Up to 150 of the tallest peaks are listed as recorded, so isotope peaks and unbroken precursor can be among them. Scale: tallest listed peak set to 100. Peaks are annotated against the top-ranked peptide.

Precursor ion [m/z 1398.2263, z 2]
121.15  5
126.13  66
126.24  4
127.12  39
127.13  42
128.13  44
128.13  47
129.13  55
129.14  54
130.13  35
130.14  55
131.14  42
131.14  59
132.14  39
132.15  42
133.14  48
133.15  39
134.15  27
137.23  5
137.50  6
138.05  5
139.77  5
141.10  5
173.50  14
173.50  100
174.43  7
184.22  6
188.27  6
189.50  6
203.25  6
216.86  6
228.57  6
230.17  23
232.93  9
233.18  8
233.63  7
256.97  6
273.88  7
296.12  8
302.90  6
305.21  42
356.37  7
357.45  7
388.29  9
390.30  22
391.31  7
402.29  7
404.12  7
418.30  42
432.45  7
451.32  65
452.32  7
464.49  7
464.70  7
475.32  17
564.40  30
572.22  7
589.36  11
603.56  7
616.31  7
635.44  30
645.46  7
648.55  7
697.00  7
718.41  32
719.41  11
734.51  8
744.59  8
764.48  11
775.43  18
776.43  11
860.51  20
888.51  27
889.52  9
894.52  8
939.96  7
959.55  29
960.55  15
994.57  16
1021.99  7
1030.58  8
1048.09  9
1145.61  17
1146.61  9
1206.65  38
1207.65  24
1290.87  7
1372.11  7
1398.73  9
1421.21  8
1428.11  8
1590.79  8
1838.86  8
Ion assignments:
451.32: y1
564.40: y2
635.44: y3
764.48: y4
994.57: y6
1206.65: y8
418.30: b1
475.32: b2
589.36: b3
718.41: b4
775.43: b5
888.51: b6
959.55: b7
1030.58: b8
1145.61: b9
390.30: a1
860.51: a6
572.22: PDTEE internal
305.21: tag ion
126.13: reporter ion
127.12: reporter ion
127.13: reporter ion
128.13: reporter ion
128.13: reporter ion
129.13: reporter ion
129.14: reporter ion
130.13: reporter ion
130.14: reporter ion
131.14: reporter ion
131.14: reporter ion
132.14: reporter ion
132.15: reporter ion
133.14: reporter ion
133.15: reporter ion
134.15: reporter ion
391.31: a1 iso1
452.32: y1 iso1
719.41: b4 iso1
776.43: b5 iso1
889.52: b6 iso1
960.55: b7 iso1
1146.61: b9 iso1
1207.65: y8 iso1
Peptide candidates:
  (tmtpro)-IGNEGLAADLTDDPDTEEALK(tmtpro) - 99%
Molecular formula: C107[13C]14H197N25[15N]4O45
Calculated monoisotopic mass: 2794.4369 Da
Precursor mass error: +0.4 ppm
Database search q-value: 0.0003
Source protein: Striatin-3 (Strn3, P58405)
Location: 280-300
Taxon: Rattus norvegicus
Precursor neutral mass: 2794.438 Da
Order not shown by the fragments: L10-D13, P14-D15, T16-E17

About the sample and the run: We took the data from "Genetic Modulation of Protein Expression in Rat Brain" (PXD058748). Sampled organism(s): Rattus norvegicus. Brain proteomes of two parental rat strains and 29 HXB/BXH recombinant inbred strains were profiled by TMT-based proteomics to map genetic regulation of protein expression. Runs are fractions of pooled TMT-labelled samples, so individual strains are mixed within each run. The sample: material: whole brain. Digestion was done with trypsin. Which instrument and fragmentation? Orbitrap Fusion and HCD.